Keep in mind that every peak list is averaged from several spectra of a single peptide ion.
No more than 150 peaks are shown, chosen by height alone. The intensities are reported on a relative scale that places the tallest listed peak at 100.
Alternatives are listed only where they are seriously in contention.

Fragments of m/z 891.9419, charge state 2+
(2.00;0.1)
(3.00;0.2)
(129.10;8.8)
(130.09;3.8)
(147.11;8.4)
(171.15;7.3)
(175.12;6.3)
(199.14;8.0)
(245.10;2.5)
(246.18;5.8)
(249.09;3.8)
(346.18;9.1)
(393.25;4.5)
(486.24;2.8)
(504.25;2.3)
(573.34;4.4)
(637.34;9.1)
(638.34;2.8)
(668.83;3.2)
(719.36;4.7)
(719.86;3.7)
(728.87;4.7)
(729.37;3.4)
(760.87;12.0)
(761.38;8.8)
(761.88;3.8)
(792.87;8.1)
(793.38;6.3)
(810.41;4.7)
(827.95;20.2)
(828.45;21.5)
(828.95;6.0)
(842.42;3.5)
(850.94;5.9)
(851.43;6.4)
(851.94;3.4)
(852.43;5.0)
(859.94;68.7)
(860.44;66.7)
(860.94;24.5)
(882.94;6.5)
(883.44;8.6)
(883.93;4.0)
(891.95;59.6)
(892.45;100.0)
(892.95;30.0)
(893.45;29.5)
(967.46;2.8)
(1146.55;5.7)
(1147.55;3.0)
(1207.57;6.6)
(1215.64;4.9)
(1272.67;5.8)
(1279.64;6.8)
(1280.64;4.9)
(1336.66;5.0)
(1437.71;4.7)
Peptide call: VVM(+15.99)TGPSKDNTPM(+15.99)FVK 0.99
Mods: oxidation on M3 and oxidation on M13
Bond coverage: 11 of 15
Source protein: Glyceraldehyde-3-phosphate dehydrogenase A (gapA, P0A9B2)
Organism: Escherichia coli
Residues the ladder does not order: P6-K8, N10-T11, P12-M13
Interpreted peaks:
mz,ion
147.11,y1+
246.18,y2+
393.25,y3+
637.34,y5+
852.43,y7+
967.46,y8+
1279.64,y11+
1336.66,y12+
668.83,y12++
1437.71,y13+
719.36,y13++
792.87,y14++
842.42,y15++
199.14,b2+
346.18,b3+
504.25,b5+
1146.55,b11+
129.10,y1-H2O+
130.09,y1-NH3+
573.34,y5-CH4SO+
1215.64,y11-CH4SO+
1272.67,y12-CH4SO+
760.87,y14-CH4SO++
810.41,y15-CH4SO++
486.24,b5-H2O+
171.15,a2+
859.94,p-CH4SO++
882.94,p-H2O++
883.44,p-NH3++
891.95,p++
245.10,internal PM(+15.99)
249.09,internal M(+15.99)T
638.34,y5+ 13C
719.86,y13++ 13C
761.38,y14-CH4SO++ 13C
761.88,y14-CH4SO++ 13C2
793.38,y14++ 13C
860.44,p-CH4SO++ 13C
860.94,p-CH4SO++ 13C2
883.93,p-NH3++ 13C
892.45,p++ 13C
892.95,p++ 13C2
893.45,p++ 13C3
1147.55,b11+ 13C
1280.64,y11+ 13C

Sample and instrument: This sample is of Escherichia coli origin. The technique used to fragment the peptides was HCD.